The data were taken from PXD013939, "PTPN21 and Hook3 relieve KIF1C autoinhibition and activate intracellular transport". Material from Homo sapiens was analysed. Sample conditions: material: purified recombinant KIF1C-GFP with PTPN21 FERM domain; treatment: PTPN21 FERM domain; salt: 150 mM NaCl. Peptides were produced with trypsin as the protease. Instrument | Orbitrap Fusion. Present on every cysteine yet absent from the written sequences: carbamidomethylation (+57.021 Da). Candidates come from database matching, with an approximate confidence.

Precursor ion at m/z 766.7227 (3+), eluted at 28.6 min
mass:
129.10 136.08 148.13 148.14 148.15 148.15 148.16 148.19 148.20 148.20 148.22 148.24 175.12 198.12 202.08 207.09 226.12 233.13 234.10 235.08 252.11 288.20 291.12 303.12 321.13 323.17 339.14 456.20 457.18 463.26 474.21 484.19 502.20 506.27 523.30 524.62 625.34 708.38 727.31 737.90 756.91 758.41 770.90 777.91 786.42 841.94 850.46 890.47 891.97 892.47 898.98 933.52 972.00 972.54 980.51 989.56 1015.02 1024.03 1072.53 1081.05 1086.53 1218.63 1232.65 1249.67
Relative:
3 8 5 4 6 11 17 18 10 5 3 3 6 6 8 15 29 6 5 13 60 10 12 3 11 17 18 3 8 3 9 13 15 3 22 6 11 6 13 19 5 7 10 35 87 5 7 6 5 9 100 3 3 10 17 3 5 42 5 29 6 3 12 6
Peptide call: HNSYPQPPQPYPAQR[Methyl]PPGPR - 85%; else none of these - 15%
Modified residues: methylation on R15
Formula: C104H152N32O28
Calculated mass: 2297.1454 Da
Mass error: +0.4 ppm
Bonds covered: 11 of 19
Organism: Homo sapiens
Measured neutral mass: 2297.146 Da
Marked peaks: 136.08 -> Y immonium, 175.12 -> y(1)+, 198.12 -> int(PQ-CO), 202.08 -> int(NS), 226.12 -> int(PQ), 234.10 -> b(2)-H2O+, 235.08 -> b(2)-NH3+, 252.11 -> b(2)+, 321.13 -> b(3)-H2O+, 323.17 -> int(PQP), 339.14 -> b(3)+, 474.21 -> a(4)+, 484.19 -> b(4)-H2O+, 502.20 -> b(4)+, 506.27 -> y(5)-NH3+, 523.30 -> y(5)+, 625.34 -> y(11)++, 727.31 -> b(6)+, 737.90 -> y(13)++, 777.91 -> y(14)-NH3++, 786.42 -> y(14)++, 841.94 -> y(15)-NH3++, 850.46 -> y(15)++, 890.47 -> y(16)-NH3++, 898.98 -> y(16)++, 972.00 -> y(17)-NH3++, 972.54 -> y(9)-NH3+, 980.51 -> y(17)++, 989.56 -> y(9)+, 1015.02 -> y(18)-H2O++, 1024.03 -> y(18)++, 1072.53 -> y(19)-NH3++, 1081.05 -> y(19)++, 1232.65 -> y(11)-NH3+, 1249.67 -> y(11)+